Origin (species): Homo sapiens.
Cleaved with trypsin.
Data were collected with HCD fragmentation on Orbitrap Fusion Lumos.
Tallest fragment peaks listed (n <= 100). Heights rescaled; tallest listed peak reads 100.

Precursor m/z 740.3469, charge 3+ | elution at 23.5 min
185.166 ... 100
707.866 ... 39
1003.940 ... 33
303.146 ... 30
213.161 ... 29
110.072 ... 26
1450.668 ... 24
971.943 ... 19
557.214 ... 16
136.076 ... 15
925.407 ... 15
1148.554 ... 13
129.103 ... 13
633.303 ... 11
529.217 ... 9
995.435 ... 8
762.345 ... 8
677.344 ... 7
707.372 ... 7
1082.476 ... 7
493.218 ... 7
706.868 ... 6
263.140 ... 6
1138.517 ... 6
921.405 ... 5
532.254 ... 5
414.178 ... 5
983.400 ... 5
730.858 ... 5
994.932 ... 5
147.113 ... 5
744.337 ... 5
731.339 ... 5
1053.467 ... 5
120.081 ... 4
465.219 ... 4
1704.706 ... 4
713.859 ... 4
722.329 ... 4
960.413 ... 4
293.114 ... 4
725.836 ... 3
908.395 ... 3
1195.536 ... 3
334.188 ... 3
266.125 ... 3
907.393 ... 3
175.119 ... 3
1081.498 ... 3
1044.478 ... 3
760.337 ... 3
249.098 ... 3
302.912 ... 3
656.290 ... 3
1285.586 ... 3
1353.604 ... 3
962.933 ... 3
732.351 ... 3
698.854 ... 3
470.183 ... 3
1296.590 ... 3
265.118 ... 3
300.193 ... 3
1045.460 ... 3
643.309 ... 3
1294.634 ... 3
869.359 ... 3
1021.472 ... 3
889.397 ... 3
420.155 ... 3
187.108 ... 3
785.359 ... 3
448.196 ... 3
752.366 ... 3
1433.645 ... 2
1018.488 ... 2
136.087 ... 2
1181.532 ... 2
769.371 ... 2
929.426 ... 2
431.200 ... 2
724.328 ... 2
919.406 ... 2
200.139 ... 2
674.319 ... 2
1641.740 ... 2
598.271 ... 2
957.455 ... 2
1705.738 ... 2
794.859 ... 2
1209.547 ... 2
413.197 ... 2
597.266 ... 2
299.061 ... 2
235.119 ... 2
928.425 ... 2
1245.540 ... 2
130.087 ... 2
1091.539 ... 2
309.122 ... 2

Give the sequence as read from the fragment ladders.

Precursor m/z = 740.3469, charge = 3+, neutral mass = 2218.019 Da.

y ions in order from the C-terminus, measured from water plus a proton (19.018):
y2 303.146: +284.128 = tentatively F + H, order unknown
y3 431.200: +128.054 = Q
y4 532.254: +101.054 = T
y5 633.303: +101.049 = T
y6 762.345: +129.042 = E
y7 925.407: +163.062 = Y
y? 1209.547: +284.140 = tentatively F + H, or Q + R, order unknown
y? 1296.590: +87.043 = S
y? 1353.604: +57.014 = G
y? 1450.668: +97.064 = P
The whole peptide (MH+) lies 768.36 above the last y ion, matching a gap, not read here

b series, read from the N-terminus, starting from a proton (1.007):
b2 213.161: +212.154 = tentatively L/I + V, order unknown
b3 300.193: +87.032 = S
b? 769.371: +469.178 = a gap, not read here
b? 1081.498: +312.127 = a gap, not read here
b? 1138.517: +57.019 = G
b? 1195.536: +57.019 = G

Joining the ladders at b 1081.498 and y 1209.547: 71.01 = A
Joining the ladders at b 1195.536 and y 925.407: 99.09 = V

The steps fix [212.154]S[469.178]PGSAGGVYETTQ[284.128], where a mass stands for residues that they leave open.

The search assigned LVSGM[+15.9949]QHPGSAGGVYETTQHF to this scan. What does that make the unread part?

Gap 212.154 -> LV (212.152)
Gap 469.178 -> GM[+15.9949]QH (469.174)
Gap 284.128 -> HF (284.127)
Total: 2218.011 Da calculated, 2218.019 Da from the precursor.

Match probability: 99%
Peak annotations: 110.072 [immonium H], 120.081 [immonium F], 136.076 [immonium Y], 185.166 [a2], 187.108 [internal-VS], 213.161 [b2], 235.119 [internal-HP], 263.140 [internal-VY], 265.118 [internal-YE-CO], 266.125 [internal-QH], 293.114 [internal-YE], 300.193 [b3], 303.146 [y2], 413.197 [y3-H2O], 414.178 [y3-NH3], 420.155 [internal-SGM[+15.9949]Q], 431.200 [y3], 470.183 [internal-GM[+15.9949]QH], 532.254 [y4], 598.271 [b13++], 633.303 [y5], 725.836 [y14++], 744.337 [y6-H2O], 762.345 [y6], 769.371 [b7], 785.359 [b16-NH3++], 907.393 [y7-H2O], 908.395 [y7-NH3], 925.407 [y7], 928.425 [y18-CH4SO++], 960.413 [y18++], 971.943 [y19-CH4SO++], 994.932 [y19-H2O++], 995.435 [y19-NH3++], 1003.940 [y19++], 1018.488 [b20-H2O++], 1021.472 [y20-CH4SO++], 1044.478 [y20-H2O++], 1053.467 [y20++], 1081.498 [b11], 1138.517 [b12], 1195.536 [b13], 1209.547 [y11], 1294.634 [b14], 1296.590 [y12], 1353.604 [y13], 1433.645 [y14-NH3], 1450.668 [y14]